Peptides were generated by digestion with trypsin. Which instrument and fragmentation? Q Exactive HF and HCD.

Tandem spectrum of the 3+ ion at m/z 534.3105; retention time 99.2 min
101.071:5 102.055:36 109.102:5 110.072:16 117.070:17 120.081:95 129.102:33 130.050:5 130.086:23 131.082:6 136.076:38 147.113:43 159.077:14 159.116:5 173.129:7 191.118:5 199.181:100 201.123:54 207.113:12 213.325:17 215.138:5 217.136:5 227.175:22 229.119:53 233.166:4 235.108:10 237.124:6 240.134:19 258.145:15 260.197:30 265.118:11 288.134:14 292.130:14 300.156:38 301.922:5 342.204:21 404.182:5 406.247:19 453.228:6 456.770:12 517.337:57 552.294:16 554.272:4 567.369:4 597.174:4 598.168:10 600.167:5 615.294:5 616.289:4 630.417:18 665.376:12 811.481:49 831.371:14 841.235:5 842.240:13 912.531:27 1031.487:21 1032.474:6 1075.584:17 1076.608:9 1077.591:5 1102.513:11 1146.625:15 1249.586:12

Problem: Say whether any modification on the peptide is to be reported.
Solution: None.

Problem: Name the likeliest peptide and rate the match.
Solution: LIDLAYTPFHAVLK - 99%

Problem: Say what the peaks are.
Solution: [(147.11, "y1+"), (260.20, "y2+"), (567.37, "y5+"), (811.48, "y7+"), (406.25, "y7++"), (912.53, "y8+"), (456.77, "y8++"), (1075.58, "y9+"), (1146.63, "y10+"), (227.18, "b2+"), (342.20, "b3+"), (129.10, "y1-H2O+"), (130.09, "y1-NH3+"), (199.18, "a2+"), (201.12, "internal ID-CO"), (207.11, "internal AY-CO"), (229.12, "internal ID"), (235.11, "internal AY"), (237.12, "internal YT-CO"), (265.12, "internal YT"), (300.16, "internal DLA"), (453.23, "internal PFHA"), (552.29, "internal PFHAV"), (665.38, "internal PFHAVL"), (110.07, "Imm-H"), (120.08, "Imm-F"), (136.08, "Imm-Y")]

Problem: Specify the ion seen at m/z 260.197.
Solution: The ion observed at m/z 260.197 is y2+. It represents the last 2 residues (LK), charge 1+.

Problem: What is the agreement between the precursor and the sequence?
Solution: We calculate m/z 534.3081, so the error is +4.5 ppm.

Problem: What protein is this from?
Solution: Integrator complex subunit 14 (Ints14, Q8R3P6), residues 204 to 217.